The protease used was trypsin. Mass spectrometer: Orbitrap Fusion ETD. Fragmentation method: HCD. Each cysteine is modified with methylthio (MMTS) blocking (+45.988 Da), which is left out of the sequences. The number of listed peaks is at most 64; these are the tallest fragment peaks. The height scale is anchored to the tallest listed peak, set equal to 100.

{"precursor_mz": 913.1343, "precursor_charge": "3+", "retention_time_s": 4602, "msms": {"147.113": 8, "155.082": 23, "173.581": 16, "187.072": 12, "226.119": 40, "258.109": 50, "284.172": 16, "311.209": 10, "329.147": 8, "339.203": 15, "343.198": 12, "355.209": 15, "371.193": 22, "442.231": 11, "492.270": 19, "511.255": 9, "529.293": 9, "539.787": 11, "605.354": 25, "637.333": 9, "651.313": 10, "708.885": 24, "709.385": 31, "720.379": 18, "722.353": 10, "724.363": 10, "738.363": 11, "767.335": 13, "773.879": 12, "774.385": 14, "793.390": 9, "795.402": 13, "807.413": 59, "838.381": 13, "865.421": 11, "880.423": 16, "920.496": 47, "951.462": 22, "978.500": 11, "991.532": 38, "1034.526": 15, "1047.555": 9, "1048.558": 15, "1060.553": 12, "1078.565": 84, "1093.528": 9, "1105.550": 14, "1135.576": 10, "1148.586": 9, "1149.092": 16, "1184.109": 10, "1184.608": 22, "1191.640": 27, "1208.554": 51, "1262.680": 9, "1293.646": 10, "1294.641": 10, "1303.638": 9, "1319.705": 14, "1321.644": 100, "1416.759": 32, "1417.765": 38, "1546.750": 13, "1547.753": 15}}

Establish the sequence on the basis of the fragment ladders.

The precursor ion (m/z 913.1343, charge 3+) has a neutral mass of 2736.381 Da.

y series read C-terminus first; origin at water plus a proton (19.018):
y1 147.113: +128.095 = K
y2 284.172: +137.059 = H
y3 355.209: +71.037 = A
y4 492.270: +137.061 = H
y5 605.354: +113.084 = L/I
y6 720.379: +115.025 = D
y7 807.413: +87.034 = S
y8 920.496: +113.083 = L/I
y9 991.532: +71.036 = A
y10 1078.565: +87.033 = S
y11 1191.640: +113.075 = L/I
y12 1262.680: +71.040 = A
y13 1319.705: +57.025 = G
y14 1416.759: +97.054 = P
From: last y ion; to: whole peptide (MH+); difference: 1320.63 = a gap of unknown composition

The b ladder begins at 1.007 (a proton) and is read from the N-terminus:
b ion 187.072: +186.065 = a gap that fits W, or A + D, or E + G (order open)
b ion 258.109: +71.037 = A
b ion 371.193: +113.084 = L/I
b ion 442.231: +71.038 = A
b ion 865.421: +423.190 = a gap of unknown composition
b ion 978.500: +113.079 = L/I
b ion 1093.528: +115.028 = D
b ion 1208.554: +115.026 = D
b ion 1321.644: +113.090 = L/I
b ion 1546.750: +225.106 = a gap that fits P + Q (order open)

Partial sequence: [gap 186.065]ALA[gap 423.190]LDDLPGALSALSDLHAHK. L = Leu or Ile.

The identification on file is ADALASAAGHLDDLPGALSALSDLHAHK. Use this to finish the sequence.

186.065 = AD (calculated 186.064)
423.190 = SAAGH (calculated 423.187)
The whole peptide comes to 2736.383 Da, against 2736.381 measured.

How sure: near certain, 99%
Marked peaks: b14 (1321.644); y10 (1078.565); y7 (807.413); b13 (1208.554); b3 (258.109); y8 (920.496); PGA internal (226.119); y9 (991.532); y14 13C (1417.765); y14 (1416.759); y14(2+) 13C (709.385); y11 (1191.640); y5 (605.354); y14(2+) (708.885); PG internal (155.082); y24(2+) 13C (1184.608); b4 (371.193); y4 (492.270); y6 (720.379); y23(2+) 13C (1149.092); y2 (284.172); LPGA internal (339.203); y3 (355.209); b17 13C (1547.753); b17(2+) 13C (774.385); y13 (1319.705); b17 (1546.750); b17(2+) (773.879); b2 (187.072); a4 (343.198); y10-H2O (1060.553); b10 (865.421); b16(2+) (738.363); b11 (978.500); b5 (442.231); y10(2+) (539.787); a14 13C (1294.641); a14 (1293.646); y24(2+) (1184.109); b14-H2O (1303.638); y12 (1262.680); y23(2+) (1148.586); b12 (1093.528); b6-H2O (511.255); y1 (147.113)